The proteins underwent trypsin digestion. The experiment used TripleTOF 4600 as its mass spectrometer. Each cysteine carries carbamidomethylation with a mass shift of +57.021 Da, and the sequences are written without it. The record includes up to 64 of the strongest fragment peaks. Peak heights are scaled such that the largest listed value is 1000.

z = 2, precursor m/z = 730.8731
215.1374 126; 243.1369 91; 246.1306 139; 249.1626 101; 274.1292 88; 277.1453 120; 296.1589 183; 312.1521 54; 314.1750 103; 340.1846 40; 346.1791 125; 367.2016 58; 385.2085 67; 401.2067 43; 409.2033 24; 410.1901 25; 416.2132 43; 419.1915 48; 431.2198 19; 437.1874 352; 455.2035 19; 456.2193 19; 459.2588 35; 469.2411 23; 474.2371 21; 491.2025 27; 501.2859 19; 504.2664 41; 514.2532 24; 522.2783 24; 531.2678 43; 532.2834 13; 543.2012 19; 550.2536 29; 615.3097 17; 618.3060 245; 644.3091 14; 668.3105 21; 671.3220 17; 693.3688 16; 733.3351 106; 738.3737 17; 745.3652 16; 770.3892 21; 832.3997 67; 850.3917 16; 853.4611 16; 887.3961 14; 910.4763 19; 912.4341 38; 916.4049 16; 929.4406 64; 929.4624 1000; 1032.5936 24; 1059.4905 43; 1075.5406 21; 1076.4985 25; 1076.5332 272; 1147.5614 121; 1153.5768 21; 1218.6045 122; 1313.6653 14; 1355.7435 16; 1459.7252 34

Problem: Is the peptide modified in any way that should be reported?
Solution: Nope.

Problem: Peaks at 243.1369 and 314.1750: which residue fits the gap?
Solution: Gap 71.0381: alanine (A), residue mass 71.0371.

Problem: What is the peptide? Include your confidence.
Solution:
#1 EIAAFPVDSCPVR: 0.99

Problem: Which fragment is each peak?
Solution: 215.1374 [a_2], 243.1369 [b_2], 296.1589 [b_3-H2O], 314.1750 [b_3], 367.2016 [b_4-H2O], 385.2085 [b_4], 456.2193 [y_8-H2O++], 514.2532 [y_4-NH3], 531.2678 [y_4], 532.2834 [b_5], 618.3060 [y_5], 733.3351 [y_6], 832.3997 [y_7], 912.4341 [b_9-H2O], 929.4406 [y_8], 1059.4905 [y_9-NH3], 1076.5332 [y_9], 1147.5614 [y_10], 1218.6045 [y_11], 1313.6653 [y_12-H2O]